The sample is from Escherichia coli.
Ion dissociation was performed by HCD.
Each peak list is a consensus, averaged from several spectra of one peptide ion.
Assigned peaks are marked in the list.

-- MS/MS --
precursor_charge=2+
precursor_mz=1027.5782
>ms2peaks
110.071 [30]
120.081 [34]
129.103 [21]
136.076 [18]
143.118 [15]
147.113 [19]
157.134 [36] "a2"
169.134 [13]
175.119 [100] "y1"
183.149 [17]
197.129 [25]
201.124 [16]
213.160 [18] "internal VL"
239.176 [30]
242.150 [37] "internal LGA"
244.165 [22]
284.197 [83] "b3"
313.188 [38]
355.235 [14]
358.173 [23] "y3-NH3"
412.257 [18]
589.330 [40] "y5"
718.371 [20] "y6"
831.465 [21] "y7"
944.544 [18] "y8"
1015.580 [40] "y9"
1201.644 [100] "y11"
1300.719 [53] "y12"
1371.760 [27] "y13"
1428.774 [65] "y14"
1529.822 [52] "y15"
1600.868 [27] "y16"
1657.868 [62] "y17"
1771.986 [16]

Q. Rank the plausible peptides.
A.
1) IAVLGATGAVGEALLETLAER 0.99